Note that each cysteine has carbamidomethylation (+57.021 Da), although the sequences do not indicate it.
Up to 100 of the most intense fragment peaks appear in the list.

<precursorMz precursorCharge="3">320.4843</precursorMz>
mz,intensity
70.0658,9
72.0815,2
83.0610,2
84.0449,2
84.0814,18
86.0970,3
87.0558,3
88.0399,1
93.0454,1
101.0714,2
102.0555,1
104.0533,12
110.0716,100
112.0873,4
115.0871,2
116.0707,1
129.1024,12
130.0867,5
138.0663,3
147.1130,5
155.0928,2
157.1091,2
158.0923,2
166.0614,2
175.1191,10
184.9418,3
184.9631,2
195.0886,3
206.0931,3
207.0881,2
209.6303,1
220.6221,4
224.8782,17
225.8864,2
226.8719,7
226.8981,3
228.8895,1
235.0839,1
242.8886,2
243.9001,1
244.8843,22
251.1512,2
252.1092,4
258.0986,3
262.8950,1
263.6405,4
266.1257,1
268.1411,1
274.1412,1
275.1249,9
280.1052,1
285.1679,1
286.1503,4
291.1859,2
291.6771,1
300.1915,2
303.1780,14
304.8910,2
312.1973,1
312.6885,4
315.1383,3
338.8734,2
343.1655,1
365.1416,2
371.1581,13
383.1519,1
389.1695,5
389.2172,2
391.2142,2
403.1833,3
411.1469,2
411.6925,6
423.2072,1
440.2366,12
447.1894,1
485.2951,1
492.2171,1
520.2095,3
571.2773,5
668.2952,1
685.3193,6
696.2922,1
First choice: HHNMHQR
Probability: 99%
Calculated mass: 958.4304 Da
Bond coverage: 6 of 6
Protein's organism: Homo sapiens
Residues the ladder does not order: none
Ion assignments:
110.0716  Imm-H
303.1780  y2
371.1581  b3-H2O
440.2366  y3
104.0533  Imm-M
175.1191  y1
275.1249  b2
411.6925  y6++
685.3193  y5
571.2773  y4
389.1695  b3
286.1503  y2-NH3
112.0873  Imm-R-NH3
252.1092  int(HN)
220.6221  y3++
195.0886  b3++
87.0558  Imm-N
520.2095  b4
138.0663  b2++
403.1833  y6-NH3++
157.1091  y1-H2O
158.0923  y1-NH3
84.0449  Imm-Q-NH3
101.0714  Imm-Q
423.2072  y3-NH3
285.1679  y2-H2O
383.1519  int(HNM)
266.1257  int(HQ)
668.2952  y5-NH3
492.2171  a4
343.1655  y5++

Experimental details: The sample comes from Homo sapiens. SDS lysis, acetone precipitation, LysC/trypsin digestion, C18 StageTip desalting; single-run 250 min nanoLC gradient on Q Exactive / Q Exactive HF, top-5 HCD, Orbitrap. Proteins were proteolysed with trypsin. The fragments were produced by HCD.